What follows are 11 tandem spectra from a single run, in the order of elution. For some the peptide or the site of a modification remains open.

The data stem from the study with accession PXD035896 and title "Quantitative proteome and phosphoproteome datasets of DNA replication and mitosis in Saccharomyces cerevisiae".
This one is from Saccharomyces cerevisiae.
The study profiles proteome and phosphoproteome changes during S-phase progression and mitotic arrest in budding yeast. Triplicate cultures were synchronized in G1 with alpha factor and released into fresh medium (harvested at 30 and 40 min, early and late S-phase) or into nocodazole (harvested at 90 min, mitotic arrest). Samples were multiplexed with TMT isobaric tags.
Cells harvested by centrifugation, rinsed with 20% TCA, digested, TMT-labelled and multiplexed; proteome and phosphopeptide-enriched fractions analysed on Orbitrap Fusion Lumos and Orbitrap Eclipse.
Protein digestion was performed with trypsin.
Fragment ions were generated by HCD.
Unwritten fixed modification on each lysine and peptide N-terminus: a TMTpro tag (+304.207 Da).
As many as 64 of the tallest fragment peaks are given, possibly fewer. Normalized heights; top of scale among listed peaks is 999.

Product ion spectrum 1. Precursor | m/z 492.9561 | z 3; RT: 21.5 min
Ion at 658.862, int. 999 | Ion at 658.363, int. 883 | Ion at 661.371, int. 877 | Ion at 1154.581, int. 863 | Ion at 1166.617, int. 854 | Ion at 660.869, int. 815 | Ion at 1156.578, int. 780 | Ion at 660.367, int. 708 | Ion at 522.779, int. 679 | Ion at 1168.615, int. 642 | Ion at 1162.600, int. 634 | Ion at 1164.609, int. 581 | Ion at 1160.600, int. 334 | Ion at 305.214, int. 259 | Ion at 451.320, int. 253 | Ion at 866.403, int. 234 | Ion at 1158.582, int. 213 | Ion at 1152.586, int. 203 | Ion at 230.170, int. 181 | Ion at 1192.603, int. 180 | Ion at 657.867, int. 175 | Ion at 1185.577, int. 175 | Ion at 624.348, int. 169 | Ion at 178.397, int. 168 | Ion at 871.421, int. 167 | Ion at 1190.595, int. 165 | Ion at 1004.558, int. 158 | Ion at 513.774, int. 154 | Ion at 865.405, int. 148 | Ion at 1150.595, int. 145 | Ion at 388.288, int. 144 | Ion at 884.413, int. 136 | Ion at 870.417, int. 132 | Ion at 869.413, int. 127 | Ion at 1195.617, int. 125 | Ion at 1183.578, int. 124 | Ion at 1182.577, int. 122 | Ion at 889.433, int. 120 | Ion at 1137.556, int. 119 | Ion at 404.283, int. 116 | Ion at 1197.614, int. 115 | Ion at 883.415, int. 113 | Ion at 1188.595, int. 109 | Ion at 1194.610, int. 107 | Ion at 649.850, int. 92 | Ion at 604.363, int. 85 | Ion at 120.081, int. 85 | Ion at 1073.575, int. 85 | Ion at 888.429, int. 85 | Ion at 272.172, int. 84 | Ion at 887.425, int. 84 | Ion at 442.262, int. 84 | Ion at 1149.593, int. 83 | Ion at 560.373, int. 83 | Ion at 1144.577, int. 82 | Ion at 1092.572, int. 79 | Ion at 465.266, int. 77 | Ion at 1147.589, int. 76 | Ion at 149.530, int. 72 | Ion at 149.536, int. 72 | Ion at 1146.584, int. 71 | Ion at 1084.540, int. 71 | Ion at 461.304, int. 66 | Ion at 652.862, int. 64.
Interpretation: none found

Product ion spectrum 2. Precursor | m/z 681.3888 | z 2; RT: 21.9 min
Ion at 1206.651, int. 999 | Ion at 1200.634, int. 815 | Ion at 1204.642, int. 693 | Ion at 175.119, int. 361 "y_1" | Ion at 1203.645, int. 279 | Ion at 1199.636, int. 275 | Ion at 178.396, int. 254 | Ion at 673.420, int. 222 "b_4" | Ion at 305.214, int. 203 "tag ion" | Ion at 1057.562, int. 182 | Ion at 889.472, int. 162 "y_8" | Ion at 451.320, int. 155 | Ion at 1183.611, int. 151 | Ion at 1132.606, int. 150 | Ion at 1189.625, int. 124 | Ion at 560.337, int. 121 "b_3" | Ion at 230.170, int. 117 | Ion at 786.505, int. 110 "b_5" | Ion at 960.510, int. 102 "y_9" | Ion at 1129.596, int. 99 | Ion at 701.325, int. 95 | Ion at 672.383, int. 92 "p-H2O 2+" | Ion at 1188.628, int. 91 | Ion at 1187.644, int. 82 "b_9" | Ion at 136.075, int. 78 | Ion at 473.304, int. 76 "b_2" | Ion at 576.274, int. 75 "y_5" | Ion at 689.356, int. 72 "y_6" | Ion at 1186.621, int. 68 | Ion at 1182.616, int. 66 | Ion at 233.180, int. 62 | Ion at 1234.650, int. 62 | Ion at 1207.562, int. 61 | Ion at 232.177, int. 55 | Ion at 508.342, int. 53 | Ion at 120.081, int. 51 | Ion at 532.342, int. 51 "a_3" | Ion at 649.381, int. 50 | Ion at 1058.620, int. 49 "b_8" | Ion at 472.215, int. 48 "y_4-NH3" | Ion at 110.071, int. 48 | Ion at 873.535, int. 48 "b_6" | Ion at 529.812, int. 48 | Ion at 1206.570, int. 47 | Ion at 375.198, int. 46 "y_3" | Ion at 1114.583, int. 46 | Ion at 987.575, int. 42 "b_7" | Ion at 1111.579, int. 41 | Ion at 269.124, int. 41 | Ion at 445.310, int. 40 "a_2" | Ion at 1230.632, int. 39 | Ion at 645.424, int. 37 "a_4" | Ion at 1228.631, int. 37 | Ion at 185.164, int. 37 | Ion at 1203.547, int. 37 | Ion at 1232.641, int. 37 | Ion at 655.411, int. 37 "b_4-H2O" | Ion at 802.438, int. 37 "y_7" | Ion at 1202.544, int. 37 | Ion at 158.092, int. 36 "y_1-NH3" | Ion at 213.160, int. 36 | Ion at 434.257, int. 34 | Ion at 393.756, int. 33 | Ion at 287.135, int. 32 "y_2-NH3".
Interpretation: PASILSNAER [99%]
Mods: only the fixed ones
Formula: C52[13C]7H101N15[15N]2O19
From protein: Eukaryotic translation initiation factor 3 subunit B (PRT1, P06103)

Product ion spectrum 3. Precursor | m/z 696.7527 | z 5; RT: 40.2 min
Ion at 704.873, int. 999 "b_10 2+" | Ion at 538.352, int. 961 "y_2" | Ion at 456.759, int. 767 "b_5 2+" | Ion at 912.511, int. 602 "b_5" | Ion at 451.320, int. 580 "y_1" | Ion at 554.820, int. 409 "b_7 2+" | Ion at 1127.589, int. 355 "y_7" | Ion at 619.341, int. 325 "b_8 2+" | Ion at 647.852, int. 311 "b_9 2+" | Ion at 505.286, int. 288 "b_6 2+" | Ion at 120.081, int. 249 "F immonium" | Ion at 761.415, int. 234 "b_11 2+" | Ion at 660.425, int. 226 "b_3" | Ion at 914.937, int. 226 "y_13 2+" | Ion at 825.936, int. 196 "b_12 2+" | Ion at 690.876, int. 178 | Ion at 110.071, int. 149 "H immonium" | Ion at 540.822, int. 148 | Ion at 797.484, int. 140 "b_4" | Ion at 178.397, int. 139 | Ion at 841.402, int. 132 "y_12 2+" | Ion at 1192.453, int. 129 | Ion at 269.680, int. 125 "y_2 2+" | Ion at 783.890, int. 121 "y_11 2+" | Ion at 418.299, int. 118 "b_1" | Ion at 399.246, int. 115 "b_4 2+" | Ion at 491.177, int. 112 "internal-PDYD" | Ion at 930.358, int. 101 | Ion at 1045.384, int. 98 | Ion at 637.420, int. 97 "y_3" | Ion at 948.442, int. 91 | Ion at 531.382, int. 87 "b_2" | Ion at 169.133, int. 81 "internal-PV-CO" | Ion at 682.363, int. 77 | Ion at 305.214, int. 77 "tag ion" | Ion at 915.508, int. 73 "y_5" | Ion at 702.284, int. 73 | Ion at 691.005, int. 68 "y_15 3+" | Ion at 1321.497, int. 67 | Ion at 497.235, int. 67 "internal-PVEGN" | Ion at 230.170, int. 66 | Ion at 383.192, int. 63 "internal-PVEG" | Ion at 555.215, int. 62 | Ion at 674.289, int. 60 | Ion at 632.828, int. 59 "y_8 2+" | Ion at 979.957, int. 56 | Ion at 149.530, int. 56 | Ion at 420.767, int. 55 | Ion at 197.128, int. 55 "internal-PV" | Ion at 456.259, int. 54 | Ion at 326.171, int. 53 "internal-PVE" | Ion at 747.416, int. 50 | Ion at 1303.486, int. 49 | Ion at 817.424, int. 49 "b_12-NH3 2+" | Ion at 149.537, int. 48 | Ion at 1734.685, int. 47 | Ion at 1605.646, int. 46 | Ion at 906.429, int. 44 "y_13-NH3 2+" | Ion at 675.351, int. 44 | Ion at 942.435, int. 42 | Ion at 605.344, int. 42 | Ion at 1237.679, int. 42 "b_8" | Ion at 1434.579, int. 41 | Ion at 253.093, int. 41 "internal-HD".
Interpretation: LIEHDPVEGNLEFDSTNHPDYDVSK via the M+1 peak [99%]
Mods: only the fixed ones
Formula: C141[13C]14H234N34[15N]4O52
From protein: Signal recognition particle subunit SRP14 (SRP14, P38985)

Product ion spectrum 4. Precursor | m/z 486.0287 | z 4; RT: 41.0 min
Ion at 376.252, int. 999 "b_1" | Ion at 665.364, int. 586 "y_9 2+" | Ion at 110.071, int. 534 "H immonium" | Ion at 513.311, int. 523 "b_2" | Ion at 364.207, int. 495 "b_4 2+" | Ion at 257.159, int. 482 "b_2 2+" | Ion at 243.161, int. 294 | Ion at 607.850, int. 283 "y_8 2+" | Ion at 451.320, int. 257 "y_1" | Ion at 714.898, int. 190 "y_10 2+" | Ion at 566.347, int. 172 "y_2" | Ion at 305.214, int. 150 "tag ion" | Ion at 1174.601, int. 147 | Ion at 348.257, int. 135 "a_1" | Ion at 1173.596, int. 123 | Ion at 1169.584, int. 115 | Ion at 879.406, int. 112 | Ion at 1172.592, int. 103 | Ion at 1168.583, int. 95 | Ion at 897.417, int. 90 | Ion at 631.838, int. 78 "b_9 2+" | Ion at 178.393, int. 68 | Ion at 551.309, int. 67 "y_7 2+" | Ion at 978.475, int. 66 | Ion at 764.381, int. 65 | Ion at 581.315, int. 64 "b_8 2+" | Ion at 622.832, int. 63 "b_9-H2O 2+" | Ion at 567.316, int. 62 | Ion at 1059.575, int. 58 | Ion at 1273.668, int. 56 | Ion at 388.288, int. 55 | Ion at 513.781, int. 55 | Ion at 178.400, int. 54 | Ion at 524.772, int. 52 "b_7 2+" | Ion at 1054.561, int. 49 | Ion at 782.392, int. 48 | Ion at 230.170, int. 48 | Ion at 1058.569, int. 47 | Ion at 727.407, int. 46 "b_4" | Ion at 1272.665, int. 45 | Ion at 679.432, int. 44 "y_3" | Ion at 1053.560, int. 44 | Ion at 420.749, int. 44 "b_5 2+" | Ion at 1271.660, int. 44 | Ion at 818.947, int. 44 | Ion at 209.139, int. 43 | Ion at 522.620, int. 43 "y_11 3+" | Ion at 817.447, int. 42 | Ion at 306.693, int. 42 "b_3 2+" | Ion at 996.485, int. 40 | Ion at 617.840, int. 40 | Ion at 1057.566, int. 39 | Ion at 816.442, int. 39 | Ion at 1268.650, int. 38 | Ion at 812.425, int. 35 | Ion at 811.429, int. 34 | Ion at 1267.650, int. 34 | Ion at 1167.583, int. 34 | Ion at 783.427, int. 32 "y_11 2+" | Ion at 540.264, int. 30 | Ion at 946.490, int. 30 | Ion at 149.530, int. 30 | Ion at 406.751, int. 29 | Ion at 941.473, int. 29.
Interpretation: AHVDLEGLTLDK, carrying a sodium ion in place of a proton (+21.982 Da) at an undetermined site [90%]
From protein: Argininosuccinate synthase (ARG1, P22768)

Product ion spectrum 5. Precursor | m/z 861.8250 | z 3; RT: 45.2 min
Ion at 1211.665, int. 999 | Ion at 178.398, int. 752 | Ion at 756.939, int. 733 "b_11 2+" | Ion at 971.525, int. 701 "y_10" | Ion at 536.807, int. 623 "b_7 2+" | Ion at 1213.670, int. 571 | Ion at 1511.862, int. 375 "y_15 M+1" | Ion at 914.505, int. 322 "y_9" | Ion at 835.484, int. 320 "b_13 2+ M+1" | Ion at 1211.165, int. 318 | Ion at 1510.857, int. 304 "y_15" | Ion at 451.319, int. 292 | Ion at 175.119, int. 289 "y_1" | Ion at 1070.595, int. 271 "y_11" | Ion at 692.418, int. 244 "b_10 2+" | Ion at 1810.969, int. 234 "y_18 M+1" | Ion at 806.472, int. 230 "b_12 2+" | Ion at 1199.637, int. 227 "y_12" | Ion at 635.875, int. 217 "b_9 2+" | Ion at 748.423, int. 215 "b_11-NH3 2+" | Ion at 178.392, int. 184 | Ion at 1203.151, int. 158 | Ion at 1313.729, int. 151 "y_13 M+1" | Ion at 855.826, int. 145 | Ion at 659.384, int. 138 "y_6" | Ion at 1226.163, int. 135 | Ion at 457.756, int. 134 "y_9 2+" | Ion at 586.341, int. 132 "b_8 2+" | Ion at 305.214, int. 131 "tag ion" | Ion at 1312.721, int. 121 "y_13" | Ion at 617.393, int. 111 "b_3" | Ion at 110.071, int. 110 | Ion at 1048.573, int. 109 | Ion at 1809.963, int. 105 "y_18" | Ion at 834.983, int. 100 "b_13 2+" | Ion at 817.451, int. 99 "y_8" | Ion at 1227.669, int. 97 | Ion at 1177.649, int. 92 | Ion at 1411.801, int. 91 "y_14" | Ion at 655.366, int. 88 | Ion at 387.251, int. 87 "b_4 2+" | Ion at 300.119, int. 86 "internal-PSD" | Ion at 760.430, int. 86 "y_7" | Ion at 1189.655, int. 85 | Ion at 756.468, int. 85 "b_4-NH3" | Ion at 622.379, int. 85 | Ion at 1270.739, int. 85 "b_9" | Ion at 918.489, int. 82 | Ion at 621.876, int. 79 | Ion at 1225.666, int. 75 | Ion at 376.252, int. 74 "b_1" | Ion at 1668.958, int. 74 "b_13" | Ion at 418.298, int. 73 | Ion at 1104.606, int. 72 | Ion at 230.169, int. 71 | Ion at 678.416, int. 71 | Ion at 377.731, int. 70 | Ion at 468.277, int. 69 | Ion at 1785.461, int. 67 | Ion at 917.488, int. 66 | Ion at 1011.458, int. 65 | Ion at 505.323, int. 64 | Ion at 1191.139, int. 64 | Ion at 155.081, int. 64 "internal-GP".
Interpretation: AQIRPSDVVLEVGPGTGNLTVR via the M+1 peak [99%]
Mods: only the fixed ones
Formula: C106[13C]7H193N31[15N]2O35
From protein: Dimethyladenosine transferase (DIM1, P41819)

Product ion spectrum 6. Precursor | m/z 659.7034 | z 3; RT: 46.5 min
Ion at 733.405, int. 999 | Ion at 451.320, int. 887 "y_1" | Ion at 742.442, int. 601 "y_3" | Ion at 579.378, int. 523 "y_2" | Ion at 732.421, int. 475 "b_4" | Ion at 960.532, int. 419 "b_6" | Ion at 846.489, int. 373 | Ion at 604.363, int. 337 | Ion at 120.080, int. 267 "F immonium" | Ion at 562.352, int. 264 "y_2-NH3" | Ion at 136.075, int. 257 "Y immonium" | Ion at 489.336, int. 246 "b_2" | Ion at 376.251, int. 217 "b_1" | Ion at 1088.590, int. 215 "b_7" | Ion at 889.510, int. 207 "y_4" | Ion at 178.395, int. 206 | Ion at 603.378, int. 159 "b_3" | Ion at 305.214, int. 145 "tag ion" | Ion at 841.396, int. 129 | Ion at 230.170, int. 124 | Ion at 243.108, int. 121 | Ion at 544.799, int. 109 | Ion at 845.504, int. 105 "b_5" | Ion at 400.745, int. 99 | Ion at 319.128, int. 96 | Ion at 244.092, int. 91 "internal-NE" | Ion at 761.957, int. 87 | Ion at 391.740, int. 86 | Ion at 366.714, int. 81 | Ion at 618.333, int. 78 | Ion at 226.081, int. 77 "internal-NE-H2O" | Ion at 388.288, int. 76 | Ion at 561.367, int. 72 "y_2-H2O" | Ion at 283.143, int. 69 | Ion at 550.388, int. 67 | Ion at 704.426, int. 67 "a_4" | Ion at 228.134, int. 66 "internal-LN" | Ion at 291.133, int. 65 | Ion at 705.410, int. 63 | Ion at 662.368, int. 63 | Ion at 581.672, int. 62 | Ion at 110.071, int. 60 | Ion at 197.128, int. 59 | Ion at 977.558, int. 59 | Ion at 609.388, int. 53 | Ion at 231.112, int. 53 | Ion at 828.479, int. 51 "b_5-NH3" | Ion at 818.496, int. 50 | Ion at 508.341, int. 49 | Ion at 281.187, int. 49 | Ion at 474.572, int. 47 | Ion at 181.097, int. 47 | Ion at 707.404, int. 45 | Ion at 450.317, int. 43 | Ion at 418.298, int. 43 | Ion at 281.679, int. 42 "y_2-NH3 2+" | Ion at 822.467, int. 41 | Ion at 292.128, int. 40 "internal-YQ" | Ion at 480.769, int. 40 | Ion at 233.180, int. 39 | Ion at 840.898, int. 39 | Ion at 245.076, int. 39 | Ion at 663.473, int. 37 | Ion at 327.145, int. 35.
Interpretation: ALNEIN[+0.9840]QFYQK [65%] / ALN[+0.9840]EINQFYQK [30%]
The doubt is over which residue is modified.
From protein: Alpha-S2-casein (CSN1S2, P02663)

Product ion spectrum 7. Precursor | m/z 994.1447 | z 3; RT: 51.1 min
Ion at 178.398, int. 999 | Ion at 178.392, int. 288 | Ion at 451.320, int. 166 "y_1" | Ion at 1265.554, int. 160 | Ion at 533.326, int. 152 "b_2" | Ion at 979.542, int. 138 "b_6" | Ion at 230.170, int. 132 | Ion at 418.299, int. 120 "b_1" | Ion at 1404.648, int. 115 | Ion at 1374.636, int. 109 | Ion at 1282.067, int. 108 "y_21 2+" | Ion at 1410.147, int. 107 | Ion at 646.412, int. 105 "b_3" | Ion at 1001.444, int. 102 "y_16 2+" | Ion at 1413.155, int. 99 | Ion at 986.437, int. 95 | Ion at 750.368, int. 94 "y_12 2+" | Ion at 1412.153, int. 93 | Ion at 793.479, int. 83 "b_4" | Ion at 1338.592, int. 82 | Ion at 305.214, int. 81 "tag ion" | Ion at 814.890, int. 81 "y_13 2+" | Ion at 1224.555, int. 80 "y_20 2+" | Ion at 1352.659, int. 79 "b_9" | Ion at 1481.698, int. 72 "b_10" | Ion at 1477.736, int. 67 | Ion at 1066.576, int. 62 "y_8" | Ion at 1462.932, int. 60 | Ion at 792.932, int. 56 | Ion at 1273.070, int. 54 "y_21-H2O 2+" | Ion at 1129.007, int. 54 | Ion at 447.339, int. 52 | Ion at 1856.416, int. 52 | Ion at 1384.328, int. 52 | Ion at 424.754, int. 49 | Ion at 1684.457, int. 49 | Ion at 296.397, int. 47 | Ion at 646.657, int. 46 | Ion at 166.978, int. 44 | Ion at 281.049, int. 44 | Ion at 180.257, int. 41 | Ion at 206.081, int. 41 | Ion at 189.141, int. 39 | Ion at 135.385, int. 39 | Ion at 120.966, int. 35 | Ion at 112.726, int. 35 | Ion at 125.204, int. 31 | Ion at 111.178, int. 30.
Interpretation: LDLFADEEDEPNAEGVGEASDK and a sodium ion in place of a proton (+21.982 Da), position not fixed by the fragments [40%]

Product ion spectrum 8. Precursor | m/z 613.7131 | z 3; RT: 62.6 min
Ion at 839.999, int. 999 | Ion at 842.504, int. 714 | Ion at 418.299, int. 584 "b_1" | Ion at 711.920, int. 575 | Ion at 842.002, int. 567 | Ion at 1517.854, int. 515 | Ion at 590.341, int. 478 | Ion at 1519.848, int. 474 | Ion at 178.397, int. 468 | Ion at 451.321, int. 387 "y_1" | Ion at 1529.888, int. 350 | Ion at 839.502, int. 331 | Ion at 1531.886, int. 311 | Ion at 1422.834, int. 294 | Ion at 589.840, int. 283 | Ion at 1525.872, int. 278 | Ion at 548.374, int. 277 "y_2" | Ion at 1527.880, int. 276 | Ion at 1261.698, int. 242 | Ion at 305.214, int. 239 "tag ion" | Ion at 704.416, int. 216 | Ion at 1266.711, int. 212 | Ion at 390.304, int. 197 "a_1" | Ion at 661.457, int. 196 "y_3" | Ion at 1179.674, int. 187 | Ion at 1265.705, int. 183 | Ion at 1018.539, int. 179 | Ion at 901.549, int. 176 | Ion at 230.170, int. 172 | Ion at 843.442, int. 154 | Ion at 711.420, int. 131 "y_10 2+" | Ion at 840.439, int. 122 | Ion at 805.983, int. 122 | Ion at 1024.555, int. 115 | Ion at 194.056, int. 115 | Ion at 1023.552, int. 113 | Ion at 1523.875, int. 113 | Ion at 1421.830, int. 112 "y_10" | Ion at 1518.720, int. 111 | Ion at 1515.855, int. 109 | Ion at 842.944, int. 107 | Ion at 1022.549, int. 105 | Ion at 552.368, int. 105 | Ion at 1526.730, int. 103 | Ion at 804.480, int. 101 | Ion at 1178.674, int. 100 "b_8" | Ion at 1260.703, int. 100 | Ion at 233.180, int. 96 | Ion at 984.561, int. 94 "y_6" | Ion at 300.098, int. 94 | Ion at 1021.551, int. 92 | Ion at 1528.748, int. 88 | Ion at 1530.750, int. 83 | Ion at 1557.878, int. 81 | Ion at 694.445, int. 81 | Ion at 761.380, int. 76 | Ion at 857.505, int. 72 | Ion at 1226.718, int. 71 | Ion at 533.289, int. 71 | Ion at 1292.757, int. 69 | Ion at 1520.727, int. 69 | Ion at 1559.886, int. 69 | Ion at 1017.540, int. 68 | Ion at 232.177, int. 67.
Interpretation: LPVLQVSDLPK plus a sodium ion in place of a proton (+21.982 Da), site not determined [90%]
From protein: Protein SAN1 (SAN1, P22470)

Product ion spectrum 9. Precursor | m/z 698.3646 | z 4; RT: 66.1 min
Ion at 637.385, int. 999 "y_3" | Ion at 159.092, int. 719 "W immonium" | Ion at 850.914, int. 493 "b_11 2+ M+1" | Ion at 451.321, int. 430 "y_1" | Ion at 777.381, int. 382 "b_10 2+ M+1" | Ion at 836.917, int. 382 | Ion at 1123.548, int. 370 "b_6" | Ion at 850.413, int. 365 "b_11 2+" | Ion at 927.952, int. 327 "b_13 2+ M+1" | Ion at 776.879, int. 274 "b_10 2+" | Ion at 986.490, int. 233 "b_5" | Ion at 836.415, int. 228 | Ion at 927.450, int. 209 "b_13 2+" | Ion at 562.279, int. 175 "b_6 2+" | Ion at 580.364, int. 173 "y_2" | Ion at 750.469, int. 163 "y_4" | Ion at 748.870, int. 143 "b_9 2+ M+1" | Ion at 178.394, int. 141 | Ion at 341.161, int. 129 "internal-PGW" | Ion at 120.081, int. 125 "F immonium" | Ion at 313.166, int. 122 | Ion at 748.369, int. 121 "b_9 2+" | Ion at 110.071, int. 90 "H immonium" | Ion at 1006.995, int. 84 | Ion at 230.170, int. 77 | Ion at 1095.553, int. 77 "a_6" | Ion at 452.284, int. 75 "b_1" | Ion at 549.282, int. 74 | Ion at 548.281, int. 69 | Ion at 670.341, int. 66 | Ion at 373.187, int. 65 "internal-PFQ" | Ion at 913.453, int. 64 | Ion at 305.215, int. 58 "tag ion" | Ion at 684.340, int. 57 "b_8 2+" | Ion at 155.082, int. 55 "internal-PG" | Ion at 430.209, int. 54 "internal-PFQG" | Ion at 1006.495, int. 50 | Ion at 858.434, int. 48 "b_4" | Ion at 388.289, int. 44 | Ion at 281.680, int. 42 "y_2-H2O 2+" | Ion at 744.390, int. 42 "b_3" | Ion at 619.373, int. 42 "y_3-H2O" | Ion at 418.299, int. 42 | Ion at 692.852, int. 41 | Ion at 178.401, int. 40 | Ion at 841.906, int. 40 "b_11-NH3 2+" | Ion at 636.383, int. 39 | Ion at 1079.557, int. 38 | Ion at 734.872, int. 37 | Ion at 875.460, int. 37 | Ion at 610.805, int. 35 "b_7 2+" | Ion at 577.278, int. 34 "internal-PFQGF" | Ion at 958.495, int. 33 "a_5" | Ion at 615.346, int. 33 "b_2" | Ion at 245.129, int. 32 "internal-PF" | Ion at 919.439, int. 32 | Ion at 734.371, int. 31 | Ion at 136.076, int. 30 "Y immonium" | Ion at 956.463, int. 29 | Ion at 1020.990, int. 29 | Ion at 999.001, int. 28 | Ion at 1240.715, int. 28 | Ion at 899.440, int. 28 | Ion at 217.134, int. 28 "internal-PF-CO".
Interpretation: FYENQHPFQGFPGWLGEK via the M+1 peak [99%]
Mods: only the fixed ones
Formula: C121[13C]14H187N27[15N]4O33
From protein: Protein MSO1 (MSO1, P53604)

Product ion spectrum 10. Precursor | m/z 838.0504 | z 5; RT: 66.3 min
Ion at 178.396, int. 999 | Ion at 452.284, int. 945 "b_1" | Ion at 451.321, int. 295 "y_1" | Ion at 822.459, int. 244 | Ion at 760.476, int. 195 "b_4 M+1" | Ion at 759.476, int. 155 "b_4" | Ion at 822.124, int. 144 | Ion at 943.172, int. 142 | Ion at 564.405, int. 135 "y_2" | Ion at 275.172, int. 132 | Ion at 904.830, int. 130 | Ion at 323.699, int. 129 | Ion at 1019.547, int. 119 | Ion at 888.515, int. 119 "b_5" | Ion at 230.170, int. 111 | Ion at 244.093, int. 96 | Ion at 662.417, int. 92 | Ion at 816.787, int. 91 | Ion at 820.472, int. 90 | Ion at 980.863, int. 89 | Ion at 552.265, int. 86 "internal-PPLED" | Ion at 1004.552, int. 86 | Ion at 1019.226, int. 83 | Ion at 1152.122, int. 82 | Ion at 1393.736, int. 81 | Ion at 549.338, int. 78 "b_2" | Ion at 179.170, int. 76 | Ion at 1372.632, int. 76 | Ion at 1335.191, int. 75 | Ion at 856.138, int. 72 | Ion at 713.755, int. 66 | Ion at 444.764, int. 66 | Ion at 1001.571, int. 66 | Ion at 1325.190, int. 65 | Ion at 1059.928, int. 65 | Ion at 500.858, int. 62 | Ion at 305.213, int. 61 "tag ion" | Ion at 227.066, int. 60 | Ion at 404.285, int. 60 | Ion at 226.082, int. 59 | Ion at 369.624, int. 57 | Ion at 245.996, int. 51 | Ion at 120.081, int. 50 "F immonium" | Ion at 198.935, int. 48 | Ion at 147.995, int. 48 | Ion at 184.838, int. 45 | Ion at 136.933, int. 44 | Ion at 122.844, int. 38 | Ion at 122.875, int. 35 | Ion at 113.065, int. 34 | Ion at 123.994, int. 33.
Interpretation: FPPLEDQNIDFTPNDKKDDDTDFLK via the M+2 peak [80%]

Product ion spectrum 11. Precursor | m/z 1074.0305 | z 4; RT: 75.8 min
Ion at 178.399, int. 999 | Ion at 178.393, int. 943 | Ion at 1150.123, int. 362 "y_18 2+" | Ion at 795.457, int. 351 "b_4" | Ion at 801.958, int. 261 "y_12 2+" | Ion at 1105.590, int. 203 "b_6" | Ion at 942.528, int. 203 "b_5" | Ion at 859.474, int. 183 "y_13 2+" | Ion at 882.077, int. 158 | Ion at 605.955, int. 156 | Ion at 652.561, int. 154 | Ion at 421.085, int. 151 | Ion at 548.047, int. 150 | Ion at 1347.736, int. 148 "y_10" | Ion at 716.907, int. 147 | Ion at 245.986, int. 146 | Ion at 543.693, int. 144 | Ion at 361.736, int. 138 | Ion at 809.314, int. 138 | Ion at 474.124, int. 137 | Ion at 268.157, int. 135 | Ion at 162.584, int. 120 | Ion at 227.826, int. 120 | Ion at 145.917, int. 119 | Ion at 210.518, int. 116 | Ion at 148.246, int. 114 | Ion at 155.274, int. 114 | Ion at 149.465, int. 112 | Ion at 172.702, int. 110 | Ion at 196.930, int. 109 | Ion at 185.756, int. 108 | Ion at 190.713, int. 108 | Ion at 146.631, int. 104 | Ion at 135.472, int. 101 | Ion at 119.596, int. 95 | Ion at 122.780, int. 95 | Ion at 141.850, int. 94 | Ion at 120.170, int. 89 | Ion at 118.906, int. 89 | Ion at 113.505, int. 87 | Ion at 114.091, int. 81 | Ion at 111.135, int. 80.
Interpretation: YVLDFYGGPDDEN[+0.9840]GM[+15.9949]PTFHVDVRPALDSLDNAK [55%]